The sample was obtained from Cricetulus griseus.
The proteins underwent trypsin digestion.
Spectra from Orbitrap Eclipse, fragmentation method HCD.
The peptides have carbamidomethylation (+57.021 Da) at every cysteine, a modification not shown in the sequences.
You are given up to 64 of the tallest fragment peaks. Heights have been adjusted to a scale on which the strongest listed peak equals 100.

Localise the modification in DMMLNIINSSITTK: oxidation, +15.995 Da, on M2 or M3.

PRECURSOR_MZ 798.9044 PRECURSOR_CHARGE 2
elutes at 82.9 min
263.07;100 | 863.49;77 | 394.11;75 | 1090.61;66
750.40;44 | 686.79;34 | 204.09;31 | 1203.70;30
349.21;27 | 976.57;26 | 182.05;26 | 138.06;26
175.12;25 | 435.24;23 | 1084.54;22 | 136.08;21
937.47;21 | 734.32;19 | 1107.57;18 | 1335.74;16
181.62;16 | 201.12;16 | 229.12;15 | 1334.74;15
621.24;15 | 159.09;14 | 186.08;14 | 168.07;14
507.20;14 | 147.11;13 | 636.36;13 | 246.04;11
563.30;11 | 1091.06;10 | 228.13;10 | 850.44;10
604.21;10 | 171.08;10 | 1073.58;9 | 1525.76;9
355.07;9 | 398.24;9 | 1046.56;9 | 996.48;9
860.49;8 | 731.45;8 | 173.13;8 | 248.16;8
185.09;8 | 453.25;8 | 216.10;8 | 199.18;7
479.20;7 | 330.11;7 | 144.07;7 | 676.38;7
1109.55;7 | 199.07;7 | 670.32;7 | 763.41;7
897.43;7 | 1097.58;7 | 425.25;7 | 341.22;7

M2 fits b2 at 263.07 and y12 at 1334.74; the alternative, M3, fails to. It is on M2, making the peptide DM(+15.99)MLNIINSSITTK.

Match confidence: very high
Annotation:
b2: 263.07
y8: 863.49
b3: 394.11
y10: 1090.61
y7: 750.40
y11: 1203.70
y3: 349.21
y9: 976.57
b6: 734.32
y12 isotope: 1335.74
SI internal: 201.12
y12: 1334.74
b5: 621.24
b4: 507.20
y1: 147.11
y6: 636.36
LN internal: 228.13
b5-NH3: 604.21
y10-NH3: 1073.58
SI-CO internal: 173.13
y2: 248.16
a4: 479.20
b3-CH4SO: 330.11
b2-CH4SO: 199.07
b6-CH4SO: 670.32
LNI internal: 341.22